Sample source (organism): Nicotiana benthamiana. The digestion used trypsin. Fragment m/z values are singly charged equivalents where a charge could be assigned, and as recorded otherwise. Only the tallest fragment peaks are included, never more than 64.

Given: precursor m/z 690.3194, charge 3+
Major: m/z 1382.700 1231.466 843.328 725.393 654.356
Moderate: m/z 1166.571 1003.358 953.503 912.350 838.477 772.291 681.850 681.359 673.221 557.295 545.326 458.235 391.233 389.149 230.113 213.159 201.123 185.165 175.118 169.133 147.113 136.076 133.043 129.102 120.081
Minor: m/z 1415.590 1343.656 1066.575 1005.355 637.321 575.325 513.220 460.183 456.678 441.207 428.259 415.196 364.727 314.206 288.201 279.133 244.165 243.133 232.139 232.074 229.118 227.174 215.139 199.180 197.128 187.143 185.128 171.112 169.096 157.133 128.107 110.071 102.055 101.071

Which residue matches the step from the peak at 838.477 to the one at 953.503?
The match is aspartate (D): gap 115.026, residue mass 115.027.

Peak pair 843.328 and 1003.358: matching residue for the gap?
The difference is 160.030, which corresponds to cysteine (C) with carbamidomethylation, residue mass 160.031.

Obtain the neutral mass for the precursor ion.
Using (m/z − 1.00728) × 3, the mass is 2067.936 Da.

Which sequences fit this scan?
* HEM[+15.9949]SGDVAC[+57.0215]LDIAPVPEGR | 0.99

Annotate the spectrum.
imm. E = 102.055, imm. H = 110.071, imm. C(cam) = 133.043, internal IA-CO = 157.133, internal AP = 169.096, internal PV-CO = 169.133, internal VA = 171.112, y(1) = 175.118, internal IA = 185.128, internal PV = 197.128, internal LD-CO = 201.123, internal LD = 229.118, internal AC[+57.0215] = 232.074, y(2) = 232.139, internal C[+57.0215]LD = 389.149, y(4)-NH3 = 441.207, y(4) = 458.235, internal AC[+57.0215]LD = 460.183, y(6) = 654.356, b(6) = 673.221, y(7) = 725.393, b(7) = 772.291, y(8) = 838.477, b(8) = 843.328, y(9) = 953.503, b(9) = 1003.358, b(11) = 1231.466, b(13) = 1415.590

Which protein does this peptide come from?
Splicing factor 3B subunit 3-like (LOC104243777, A0A1U7Y2G3, Nicotiana sylvestris), residues 578 to 596; number of other genes with the same peptide: 1.

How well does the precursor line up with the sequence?
Compared with the calculated m/z (690.3191), the error amounts to +0.5 ppm.